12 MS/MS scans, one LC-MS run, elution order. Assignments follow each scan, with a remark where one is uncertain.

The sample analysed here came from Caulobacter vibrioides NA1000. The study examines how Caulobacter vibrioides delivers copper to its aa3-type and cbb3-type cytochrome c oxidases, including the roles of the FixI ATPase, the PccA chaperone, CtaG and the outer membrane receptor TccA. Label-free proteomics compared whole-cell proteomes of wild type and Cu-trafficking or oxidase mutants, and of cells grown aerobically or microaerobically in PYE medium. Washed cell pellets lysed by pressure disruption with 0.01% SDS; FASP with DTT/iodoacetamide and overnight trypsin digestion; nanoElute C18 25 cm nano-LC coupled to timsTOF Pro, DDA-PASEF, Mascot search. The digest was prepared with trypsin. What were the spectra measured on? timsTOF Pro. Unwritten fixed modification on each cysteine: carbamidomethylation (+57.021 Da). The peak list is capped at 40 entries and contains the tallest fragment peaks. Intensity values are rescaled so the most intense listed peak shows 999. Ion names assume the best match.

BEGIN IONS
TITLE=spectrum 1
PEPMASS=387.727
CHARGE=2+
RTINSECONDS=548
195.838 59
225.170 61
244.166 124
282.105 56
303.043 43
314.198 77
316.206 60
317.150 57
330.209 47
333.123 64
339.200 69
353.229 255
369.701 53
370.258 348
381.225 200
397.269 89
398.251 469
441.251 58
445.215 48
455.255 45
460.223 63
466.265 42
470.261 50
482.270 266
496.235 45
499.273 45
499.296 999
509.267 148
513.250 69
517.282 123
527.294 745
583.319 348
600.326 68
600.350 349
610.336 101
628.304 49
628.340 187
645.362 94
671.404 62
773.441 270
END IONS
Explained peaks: 398.251 is b4 | 527.294 is b5 +E | 628.340 is b6 +T | 600.326 is y6-18 | 381.225 is b4-17 | 610.336 is b6-18 | 370.258 is a4 | 499.296 is a5 | 600.350 is a6
Match: RLGAETK
Est. probability: 80%

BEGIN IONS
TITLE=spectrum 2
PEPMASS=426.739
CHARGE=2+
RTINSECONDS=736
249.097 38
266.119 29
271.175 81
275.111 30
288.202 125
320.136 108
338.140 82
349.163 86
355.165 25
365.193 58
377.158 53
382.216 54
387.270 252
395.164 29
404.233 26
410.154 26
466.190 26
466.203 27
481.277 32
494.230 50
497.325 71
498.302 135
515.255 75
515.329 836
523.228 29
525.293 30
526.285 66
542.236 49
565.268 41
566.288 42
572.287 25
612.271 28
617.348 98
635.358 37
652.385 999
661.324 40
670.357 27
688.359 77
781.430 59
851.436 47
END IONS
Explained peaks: 288.202 is y2 +LR | 387.270 is y3 +V | 515.329 is y4 +Q | 652.385 is y5 +H | 781.430 is y6 +E | 466.203 is b4 | 565.268 is b5 +V | 271.175 is y2-17 | 498.302 is y4-17 | 635.358 is y5-17 | 382.216 is y6-18^2+ | 320.136 is b3-18 | 661.324 is b6-17 | 365.193 is internal HQV | 377.158 is internal EHQ-18 | 395.164 is internal EHQ
Match: AEHQVLR
Est. probability: 99%
Elemental formula: C36H61N13O11 | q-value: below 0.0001

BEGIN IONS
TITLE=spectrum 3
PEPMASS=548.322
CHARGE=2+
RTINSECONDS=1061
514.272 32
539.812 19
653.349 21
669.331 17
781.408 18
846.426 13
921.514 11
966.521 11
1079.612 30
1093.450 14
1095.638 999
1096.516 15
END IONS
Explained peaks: 514.272 is y5 | 921.514 is b9 | 653.349 is y6-17 | 781.408 is y7-17 | 539.812 is parent-17^2+ | 1095.638 is parent
Match: IAIQRPAGNR
Est. probability: 60%

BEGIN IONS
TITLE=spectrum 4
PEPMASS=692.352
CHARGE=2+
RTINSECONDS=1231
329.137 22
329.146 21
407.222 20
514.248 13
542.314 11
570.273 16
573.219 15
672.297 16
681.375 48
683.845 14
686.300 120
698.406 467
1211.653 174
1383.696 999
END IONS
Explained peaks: 698.406 is y6 | 407.222 is y7^2+ +D | 1211.653 is y11 | 329.146 is b4 | 686.300 is b7 +IED | 681.375 is y6-17 | 683.845 is parent-17^2+ | 1383.696 is parent
Match: GDGVIEDPGVNRR
Est. probability: 90%
Elemental formula: C56H94N20O21 | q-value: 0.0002

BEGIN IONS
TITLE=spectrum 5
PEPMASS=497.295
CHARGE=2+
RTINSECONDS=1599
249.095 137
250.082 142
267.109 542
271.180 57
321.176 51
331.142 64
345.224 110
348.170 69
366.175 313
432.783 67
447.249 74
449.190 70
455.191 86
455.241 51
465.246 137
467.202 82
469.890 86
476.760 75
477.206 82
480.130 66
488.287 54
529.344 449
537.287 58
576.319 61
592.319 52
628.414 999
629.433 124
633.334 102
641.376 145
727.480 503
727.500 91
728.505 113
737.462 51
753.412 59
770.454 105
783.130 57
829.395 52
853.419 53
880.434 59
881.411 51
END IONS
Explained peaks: 345.224 is y3 +IGR | 529.344 is y5 +AL | 628.414 is y6 +V | 727.480 is y7 +V | 267.109 is b2 +EH | 366.175 is b3 +V | 465.246 is b4 +V | 249.095 is b2-18 | 348.170 is b3-18 | 488.287 is parent-18^2+
Match: EHVVALIGR
Est. probability: 99%
Elemental formula: C44H76N14O12 | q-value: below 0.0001

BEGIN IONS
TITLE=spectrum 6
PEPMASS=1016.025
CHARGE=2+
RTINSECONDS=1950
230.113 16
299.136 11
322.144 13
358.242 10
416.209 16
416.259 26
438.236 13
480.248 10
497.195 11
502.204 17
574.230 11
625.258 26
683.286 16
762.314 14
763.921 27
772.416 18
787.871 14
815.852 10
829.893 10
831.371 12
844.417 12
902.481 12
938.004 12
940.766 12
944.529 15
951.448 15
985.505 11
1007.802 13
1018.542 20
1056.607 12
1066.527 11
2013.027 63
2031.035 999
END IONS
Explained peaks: 416.259 is y4 | 1056.607 is y11 | 772.416 is y15^2+ | 625.258 is b6 | 762.314 is b7 +H | 2031.035 is parent
Match: MPMAGHHNVLNATAAVAVAR
Est. probability: 90%
Elemental formula: C86H143N29O24S2 | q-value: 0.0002

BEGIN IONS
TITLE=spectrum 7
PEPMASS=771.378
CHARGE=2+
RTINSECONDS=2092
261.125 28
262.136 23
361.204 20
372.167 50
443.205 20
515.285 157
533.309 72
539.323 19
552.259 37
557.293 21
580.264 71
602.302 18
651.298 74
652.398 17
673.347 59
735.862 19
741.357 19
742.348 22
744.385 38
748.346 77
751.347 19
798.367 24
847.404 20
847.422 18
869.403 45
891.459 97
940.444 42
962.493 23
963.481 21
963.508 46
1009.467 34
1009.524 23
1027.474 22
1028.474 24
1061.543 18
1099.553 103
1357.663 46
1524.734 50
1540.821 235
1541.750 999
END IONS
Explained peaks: 262.136 is y2 +DK | 748.346 is y7 | 847.422 is y8 +V | 1061.543 is y10 +TL | 261.125 is b2 +M(ox)I | 1541.750 is parent
Match: M(ox)IGYTLVGSNDLDK
Est. probability: 90%
Elemental formula: C66H108N16O24S | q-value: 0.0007

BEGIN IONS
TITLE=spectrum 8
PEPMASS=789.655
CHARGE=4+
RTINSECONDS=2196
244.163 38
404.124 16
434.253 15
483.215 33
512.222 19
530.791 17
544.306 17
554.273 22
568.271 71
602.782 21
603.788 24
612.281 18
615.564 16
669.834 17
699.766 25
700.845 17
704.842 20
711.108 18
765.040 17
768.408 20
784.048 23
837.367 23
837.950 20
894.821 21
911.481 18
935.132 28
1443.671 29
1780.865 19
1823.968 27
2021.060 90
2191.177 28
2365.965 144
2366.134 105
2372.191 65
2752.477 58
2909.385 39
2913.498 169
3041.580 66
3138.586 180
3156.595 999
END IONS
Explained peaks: 244.163 is y2 +PK | 2021.060 is y17 | 2191.177 is y19 +GL | 2752.477 is y24 | 404.124 is b3 +DQC | 837.367 is b7 | 483.215 is b8^2+ +Q | 568.271 is b10^2+ +GL | 602.782 is b11-18^2+
Match: DQCAKPHQGLSLFYTDRENIEAKPIPK
Est. probability: 60%

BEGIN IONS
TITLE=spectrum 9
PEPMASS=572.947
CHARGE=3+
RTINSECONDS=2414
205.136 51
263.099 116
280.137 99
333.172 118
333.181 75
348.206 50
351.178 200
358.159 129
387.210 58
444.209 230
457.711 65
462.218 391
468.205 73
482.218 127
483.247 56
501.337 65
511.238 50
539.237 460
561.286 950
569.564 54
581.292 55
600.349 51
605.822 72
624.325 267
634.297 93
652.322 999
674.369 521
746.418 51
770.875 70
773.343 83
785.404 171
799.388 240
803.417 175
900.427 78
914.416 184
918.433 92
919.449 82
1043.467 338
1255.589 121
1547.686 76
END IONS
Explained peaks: 333.181 is y3 +EGK | 462.218 is y4 +E | 561.286 is y5 +V | 674.369 is y6 +L | 803.417 is y7 +E | 918.433 is y8 +D | 280.137 is b3 +AAH | 351.178 is b4 +A | 482.218 is b5 +M | 539.237 is b6 +G | 652.322 is b7 +L | 799.388 is b8 +F | 914.416 is b9 +D | 457.711 is b9^2+ | 1043.467 is b10 +E | 1255.589 is b12 +LV | 444.209 is y4-18 | 785.404 is y7-18 | 900.427 is y8-18 | 581.292 is y10-17^2+ | 333.172 is b4-18 | 624.325 is a7 | 263.099 is internal FD | 358.159 is internal DEL
Match: AAHAMGLFDELVEEGK
Est. probability: 99%
Elemental formula: C75H117N19O25S | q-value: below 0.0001

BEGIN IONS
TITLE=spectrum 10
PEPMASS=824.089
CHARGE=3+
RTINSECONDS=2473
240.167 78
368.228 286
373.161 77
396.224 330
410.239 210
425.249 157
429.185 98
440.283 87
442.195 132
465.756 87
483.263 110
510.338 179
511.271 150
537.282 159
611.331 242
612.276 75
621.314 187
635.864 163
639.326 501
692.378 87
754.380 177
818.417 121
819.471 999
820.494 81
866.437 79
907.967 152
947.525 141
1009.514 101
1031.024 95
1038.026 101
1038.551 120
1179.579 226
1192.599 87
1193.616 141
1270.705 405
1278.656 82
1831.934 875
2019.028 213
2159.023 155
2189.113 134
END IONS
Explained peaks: 510.338 is y4 | 819.471 is y7 +PPD | 410.239 is y7^2+ | 947.525 is y8 +Q | 1192.599 is y10 +NM | 1831.934 is y17 | 1009.514 is y18^2+ +W | 1038.026 is y19^2+ +G | 396.224 is b5 | 639.326 is b7 +GW | 1179.579 is b13 | 1278.656 is b14 +V | 465.756 is y8-17^2+ | 907.967 is y17-17^2+ | 621.314 is b7-18 | 368.228 is a5 | 611.331 is a7 | 818.417 is parent-17^3+ | 442.195 is internal PGSAE
Match: GAGPIGWPGSAEVVNMQPPDHLLK
Est. probability: 90%
Elemental formula: C111H172N30O32S | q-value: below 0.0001

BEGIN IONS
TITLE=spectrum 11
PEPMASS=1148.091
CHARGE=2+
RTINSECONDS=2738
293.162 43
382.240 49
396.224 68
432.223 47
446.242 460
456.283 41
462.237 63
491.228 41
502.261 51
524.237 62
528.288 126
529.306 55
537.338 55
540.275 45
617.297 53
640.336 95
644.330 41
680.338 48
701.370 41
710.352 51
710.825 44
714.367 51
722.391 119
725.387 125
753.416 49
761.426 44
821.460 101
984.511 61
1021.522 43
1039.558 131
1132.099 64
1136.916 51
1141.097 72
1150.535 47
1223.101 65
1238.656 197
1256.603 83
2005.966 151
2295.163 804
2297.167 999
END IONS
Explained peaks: 446.242 is y4 | 722.391 is y6 +YL | 821.460 is y7 +V | 1039.558 is y9 +FA | 1238.656 is y12 +GAA | 644.330 is b7 | 1256.603 is b14 | 725.387 is b8-18 | 2295.163 is parent
Match: GGLTVESVQGEGAAFAVYLPMAK
Est. probability: 90%
Elemental formula: C103H163N25O32S | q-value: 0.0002

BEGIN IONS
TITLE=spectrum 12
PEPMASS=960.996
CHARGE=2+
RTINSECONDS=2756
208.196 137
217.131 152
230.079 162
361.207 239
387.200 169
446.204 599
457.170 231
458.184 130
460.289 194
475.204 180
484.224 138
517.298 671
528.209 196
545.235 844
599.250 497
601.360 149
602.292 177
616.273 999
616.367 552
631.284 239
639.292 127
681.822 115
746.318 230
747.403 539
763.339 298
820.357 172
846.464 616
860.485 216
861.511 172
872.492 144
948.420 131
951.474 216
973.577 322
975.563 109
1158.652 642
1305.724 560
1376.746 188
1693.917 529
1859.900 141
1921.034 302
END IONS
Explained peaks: 361.207 is y3 +VDK | 517.298 is y5 +GV | 616.367 is y6 +V | 747.403 is y7 +M | 860.485 is y8 +L | 973.577 is y9 +L | 1158.652 is y11 +GQ | 1305.724 is y12 +F | 1376.746 is y13 +A | 846.464 is y16^2+ +PFA | 230.079 is b2 +DN | 545.235 is b5 +PFA | 616.273 is b6 +A | 763.339 is b7 +F | 820.357 is b8 +G | 948.420 is b9 +Q | 457.170 is b4-17 | 528.209 is b5-17 | 599.250 is b6-17 | 746.318 is b7-17 | 387.200 is internal PFAA
Match: DNPFAAFGQLLMVGVVDK
Est. probability: 99%
Elemental formula: C88H137N21O25S | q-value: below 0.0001